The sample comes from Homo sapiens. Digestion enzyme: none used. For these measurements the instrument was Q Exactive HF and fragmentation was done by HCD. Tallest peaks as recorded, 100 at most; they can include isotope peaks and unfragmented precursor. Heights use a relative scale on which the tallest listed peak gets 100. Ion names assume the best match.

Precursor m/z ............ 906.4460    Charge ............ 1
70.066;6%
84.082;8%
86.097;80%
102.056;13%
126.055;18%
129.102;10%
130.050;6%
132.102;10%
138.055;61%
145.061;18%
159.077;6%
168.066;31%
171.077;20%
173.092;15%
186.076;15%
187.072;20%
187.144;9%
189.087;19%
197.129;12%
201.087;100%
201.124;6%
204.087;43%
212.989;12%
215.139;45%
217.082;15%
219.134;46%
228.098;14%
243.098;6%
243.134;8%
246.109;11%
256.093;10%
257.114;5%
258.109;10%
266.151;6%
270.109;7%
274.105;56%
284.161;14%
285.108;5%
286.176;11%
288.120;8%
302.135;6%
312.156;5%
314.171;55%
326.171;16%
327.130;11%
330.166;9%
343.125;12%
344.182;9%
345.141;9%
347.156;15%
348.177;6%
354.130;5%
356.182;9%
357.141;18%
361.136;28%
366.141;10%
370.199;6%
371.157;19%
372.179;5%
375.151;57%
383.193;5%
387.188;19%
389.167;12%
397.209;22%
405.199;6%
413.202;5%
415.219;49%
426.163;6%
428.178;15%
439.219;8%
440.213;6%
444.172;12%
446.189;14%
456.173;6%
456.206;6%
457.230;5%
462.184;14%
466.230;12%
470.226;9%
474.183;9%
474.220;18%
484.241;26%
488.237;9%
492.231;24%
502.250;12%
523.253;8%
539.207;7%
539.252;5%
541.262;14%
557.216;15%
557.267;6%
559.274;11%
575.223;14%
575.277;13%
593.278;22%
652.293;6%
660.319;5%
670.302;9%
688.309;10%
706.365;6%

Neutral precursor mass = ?
By the relation M = (m/z − 1.00728) × 1, M is 905.439 Da.

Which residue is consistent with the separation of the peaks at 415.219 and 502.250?
The interval measures 87.031 and matches serine (S), residue mass 87.032.

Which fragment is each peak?
132.102 is y1 +L; 219.134 is y2 +S; 348.177 is y3 +E; 405.199 is y4 +G; 492.231 is y5 +S; 593.278 is y6 +T; 706.365 is y7 +I; 201.087 is b2 +AE; 314.171 is b3 +I; 415.219 is b4 +T; 502.250 is b5 +S; 559.274 is b6 +G; 688.309 is b7 +E; 201.124 is y2-H2O; 330.166 is y3-H2O; 387.188 is y4-H2O; 474.220 is y5-H2O; 397.209 is b4-H2O; 484.241 is b5-H2O; 541.262 is b6-H2O; 670.302 is b7-H2O; 173.092 is a2; 286.176 is a3; 660.319 is a7; 228.098 is int. TSG-H2O; 246.109 is int. TSG; 256.093 is int. SGE-H2O; 274.105 is int. SGE; 326.171 is int. EIT-H2O; 344.182 is int. EIT; 361.136 is int. SGES; 375.151 is int. TSGE; 86.097 is immonium L/I; 102.056 is immonium E

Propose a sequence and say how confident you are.
AEITSGESL - firm, 99%

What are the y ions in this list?
y1, y2, y3, y4, y5, y6 and y7.

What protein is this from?
RING finger protein 215 (RNF215, Q9Y6U7), residues 202 to 210.

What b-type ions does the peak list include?
b2, b3, b4, b5, b6 and b7.